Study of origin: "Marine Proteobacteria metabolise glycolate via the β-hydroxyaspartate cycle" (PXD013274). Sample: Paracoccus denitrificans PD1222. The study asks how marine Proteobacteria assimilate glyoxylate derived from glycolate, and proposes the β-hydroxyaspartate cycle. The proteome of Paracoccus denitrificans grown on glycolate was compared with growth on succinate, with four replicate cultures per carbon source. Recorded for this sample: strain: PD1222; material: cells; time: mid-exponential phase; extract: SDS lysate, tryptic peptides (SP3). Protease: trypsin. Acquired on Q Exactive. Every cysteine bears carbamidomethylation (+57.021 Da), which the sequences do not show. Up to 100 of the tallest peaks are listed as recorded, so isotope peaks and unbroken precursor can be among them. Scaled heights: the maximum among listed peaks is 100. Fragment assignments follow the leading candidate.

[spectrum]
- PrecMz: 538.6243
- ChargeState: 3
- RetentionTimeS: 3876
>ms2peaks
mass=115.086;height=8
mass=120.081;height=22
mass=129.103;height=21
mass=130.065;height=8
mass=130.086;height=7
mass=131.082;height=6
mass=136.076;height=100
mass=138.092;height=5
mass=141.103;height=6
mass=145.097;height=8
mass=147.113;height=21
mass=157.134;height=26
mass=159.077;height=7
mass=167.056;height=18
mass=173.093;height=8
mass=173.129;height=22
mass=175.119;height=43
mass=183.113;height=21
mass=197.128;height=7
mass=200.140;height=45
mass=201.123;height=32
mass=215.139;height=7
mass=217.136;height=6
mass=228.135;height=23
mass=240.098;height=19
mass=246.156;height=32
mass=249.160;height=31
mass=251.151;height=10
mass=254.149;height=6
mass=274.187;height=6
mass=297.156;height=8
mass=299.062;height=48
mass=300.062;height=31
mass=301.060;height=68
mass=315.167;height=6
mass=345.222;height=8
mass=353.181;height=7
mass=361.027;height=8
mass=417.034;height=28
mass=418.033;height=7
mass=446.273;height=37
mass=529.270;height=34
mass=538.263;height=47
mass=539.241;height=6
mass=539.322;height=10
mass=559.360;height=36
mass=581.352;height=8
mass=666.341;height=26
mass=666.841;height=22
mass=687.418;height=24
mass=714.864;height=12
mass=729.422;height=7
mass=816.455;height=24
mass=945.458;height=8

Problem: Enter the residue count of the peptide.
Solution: 15 residues.

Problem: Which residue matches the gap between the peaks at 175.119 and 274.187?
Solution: That is a gap of 99.068, so it matches valine (V) (residue mass 99.068).

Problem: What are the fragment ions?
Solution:
  175.119 y1 +R
  274.187 y2 +V
  345.222 y3 +A
  446.273 y4 +T
  559.360 y5 +I
  687.418 y6 +Q
  816.455 y7 +E
  228.135 b2 +NL
  315.167 b3 +S
  297.156 b3-H2O
  200.140 a2

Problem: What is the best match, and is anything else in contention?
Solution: NLSLANNAEQITAVR
Reliability: 99%
Runners-up: none found